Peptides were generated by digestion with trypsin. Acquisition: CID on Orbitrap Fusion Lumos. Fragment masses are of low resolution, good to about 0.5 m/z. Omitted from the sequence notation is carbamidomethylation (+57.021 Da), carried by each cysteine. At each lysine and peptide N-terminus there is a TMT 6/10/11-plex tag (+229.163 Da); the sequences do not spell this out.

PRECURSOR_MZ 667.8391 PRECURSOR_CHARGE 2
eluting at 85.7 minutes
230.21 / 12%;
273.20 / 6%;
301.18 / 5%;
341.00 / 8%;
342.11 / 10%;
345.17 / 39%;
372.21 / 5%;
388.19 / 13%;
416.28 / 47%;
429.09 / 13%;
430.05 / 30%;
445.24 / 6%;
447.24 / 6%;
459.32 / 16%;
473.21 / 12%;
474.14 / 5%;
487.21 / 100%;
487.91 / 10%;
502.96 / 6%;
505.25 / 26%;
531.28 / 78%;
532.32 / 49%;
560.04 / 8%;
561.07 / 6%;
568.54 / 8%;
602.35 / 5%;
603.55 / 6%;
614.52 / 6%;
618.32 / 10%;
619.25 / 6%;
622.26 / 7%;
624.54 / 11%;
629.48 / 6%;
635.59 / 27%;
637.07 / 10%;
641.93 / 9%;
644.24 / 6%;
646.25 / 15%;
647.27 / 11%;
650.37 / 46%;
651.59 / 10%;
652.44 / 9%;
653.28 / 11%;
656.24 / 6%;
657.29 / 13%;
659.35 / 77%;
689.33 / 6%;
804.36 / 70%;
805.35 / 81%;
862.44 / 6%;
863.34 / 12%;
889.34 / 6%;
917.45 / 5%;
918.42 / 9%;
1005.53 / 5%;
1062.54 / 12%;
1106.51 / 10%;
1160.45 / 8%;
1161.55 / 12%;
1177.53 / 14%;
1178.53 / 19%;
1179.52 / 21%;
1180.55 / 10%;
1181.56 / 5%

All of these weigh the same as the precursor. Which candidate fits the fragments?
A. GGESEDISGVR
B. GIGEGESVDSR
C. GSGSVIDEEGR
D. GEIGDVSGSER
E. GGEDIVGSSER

A fits best.

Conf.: confident, 99%
Fragment matches:
388.19 y7 2+
445.24 a3
473.21 b3
474.14 b3 M+1
487.21 y9-H2O 2+
531.28 y5
646.25 y6
689.33 b5
804.36 b6
862.44 y8
889.34 a7
917.45 b7
1160.45 b10